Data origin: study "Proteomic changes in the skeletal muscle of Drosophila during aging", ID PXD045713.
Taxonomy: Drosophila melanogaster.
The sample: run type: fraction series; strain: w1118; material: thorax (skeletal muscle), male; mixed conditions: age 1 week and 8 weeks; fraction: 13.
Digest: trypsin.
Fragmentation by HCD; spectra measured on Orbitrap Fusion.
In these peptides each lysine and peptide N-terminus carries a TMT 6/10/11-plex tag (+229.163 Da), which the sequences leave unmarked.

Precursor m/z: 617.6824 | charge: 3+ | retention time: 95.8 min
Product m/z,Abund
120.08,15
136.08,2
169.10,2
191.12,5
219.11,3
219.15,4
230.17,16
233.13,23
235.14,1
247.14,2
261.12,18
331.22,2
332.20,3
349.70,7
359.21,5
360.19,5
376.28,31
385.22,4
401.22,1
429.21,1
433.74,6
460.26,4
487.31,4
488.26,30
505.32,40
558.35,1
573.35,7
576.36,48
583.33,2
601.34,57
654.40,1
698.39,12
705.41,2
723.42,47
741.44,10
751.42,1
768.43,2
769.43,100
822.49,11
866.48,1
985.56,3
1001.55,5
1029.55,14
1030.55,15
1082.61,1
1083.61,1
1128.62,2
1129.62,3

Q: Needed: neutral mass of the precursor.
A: 1850.025 Da, where the mass equals 3 times (m/z − 1.00728).

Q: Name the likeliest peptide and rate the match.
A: EEIPAPYVFAEK
Confidence: almost certain, 99%
Alternatives: none in contention

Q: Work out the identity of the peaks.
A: b5 (769.43); b3 (601.34); y3 (576.36); y4 (723.42); y2 (505.32); y1 (376.28); b2 (488.26); int. PY-CO (233.13); int. PY (261.12); tag ion (230.17); imm(F) (120.08); b7 13C (1030.55); b7 (1029.55); b4 (698.39); y5 (822.49); a5 (741.44); a3 (573.35); b1 (359.21); a7 (1001.55); int. PYV (360.19); int. FA-CO (191.12); y2-H2O (487.31); a2 (460.26); int. VF-CO (219.15); y6 (985.56); int. FA (219.11); b8 13C (1129.62); int. VF (247.14); b8 (1128.62); b3-H2O (583.33); int. PA (169.10); imm(Y) (136.08); a1 (331.22); y4-H2O (705.41); y3-H2O (558.35); y7 13C (1083.61); b5-H2O (751.42); int. PAPY (429.21); y7 (1082.61); b6 (866.48)

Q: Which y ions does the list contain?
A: y1, y2, y3, y4, y5, y6 and y7.

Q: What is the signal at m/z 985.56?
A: The peak at m/z 985.56 is the ion y6, which here means the last 6 residues (YVFAEK), charge 1+.

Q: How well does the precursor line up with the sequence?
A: Computed m/z 617.6817, giving +1.2 ppm error.

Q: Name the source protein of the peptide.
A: Mitochondrial proton/calcium exchanger protein (Letm1, P91927), residues 523 to 534.